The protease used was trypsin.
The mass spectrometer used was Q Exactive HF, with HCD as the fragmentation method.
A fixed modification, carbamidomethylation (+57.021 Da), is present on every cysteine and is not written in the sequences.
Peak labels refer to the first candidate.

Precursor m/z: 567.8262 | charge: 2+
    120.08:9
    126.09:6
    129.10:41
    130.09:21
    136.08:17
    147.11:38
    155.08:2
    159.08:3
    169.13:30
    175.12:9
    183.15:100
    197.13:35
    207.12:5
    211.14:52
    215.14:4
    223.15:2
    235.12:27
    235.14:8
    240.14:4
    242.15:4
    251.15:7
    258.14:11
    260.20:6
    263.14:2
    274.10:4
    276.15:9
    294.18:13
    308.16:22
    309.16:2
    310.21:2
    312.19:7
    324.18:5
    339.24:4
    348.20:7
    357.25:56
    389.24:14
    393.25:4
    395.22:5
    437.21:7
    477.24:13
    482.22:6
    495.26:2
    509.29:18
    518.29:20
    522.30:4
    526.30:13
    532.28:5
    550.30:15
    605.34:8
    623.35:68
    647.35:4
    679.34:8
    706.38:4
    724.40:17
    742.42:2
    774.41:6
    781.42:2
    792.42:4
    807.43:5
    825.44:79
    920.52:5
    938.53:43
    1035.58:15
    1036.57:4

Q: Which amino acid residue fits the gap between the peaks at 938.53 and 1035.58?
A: The two peaks differ by 97.05; this matches proline (P), residue mass 97.05.

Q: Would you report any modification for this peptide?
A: No.

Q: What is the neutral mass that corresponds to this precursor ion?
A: Applying (m/z − 1.00728) × 2 yields 1133.638 Da.

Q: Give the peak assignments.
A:
* 147.11 = y1 +K
* 276.15 = y2 +E
* 389.24 = y3 +L
* 526.30 = y4 +H
* 623.35 = y5 +P
* 724.40 = y6 +T
* 825.44 = y7 +T
* 938.53 = y8 +L
* 1035.58 = y9 +P
* 518.29 = y9++
* 197.13 = b2 +VP
* 310.21 = b3 +L
* 129.10 = y1-H2O
* 130.09 = y1-NH3
* 258.14 = y2-H2O
* 605.34 = y5-H2O
* 706.38 = y6-H2O
* 807.43 = y7-H2O
* 920.52 = y8-H2O
* 509.29 = y9-H2O++
* 393.25 = b4-H2O
* 169.13 = a2
* 183.15 = internal PL-CO
* 207.12 = internal PH-CO
* 211.14 = internal PL
* 215.14 = internal LT
* 223.15 = internal HL-CO
* 235.12 = internal PH
* 251.15 = internal HL
* 294.18 = internal PLT-H2O
* 312.19 = internal PLT
* 348.20 = internal PHL
* 477.24 = internal PHLE
* 647.35 = internal PLTTPH

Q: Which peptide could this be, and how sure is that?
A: VPLTTPHLEK 99%

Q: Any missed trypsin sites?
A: Missed sites: 0.

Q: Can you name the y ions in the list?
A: y1, y2, y3, y4, y5, y6, y7, y8 and y9.

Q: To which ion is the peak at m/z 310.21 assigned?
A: m/z 310.21, ion b3, the first 3 residues (VPL), charge 1+.